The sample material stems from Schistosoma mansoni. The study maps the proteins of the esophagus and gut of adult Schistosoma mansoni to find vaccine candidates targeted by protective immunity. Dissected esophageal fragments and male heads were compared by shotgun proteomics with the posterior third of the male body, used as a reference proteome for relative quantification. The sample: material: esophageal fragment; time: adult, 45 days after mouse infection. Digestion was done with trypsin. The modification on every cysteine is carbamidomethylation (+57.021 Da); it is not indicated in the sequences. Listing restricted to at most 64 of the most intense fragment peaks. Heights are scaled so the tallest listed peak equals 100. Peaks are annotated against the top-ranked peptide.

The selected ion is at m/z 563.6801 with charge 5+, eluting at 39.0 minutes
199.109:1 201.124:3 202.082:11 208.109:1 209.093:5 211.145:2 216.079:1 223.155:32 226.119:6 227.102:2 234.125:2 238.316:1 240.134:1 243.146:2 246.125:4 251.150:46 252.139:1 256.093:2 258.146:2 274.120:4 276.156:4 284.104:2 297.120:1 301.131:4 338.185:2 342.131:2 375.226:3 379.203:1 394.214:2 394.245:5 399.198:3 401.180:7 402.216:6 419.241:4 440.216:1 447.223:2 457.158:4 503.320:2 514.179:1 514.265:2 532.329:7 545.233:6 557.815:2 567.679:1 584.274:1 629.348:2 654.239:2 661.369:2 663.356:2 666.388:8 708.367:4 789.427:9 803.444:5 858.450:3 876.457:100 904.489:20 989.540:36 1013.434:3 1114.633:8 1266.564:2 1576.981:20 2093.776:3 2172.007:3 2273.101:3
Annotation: {"276.16": "y2", "375.23": "y3", "503.32": "y4", "666.39": "y5", "803.44": "y6", "904.49": "y7", "1114.63": "y9", "557.82": "y9(2+)", "202.08": "b2", "401.18": "b4", "514.27": "b5", "258.15": "y2-18", "256.09": "b3-17", "584.27": "b6-17"}
Interpretation: NSAQLSWNKPEDDGGTPITHYKVEK (prob. 0.90)
Modified residues: none | Elemental formula: C123H188N34O42 | Calculated mass: 2813.3620 Da | Intensity explained: 17% | Bond coverage: 10 of 24 | Neutral mass: 2813.364 Da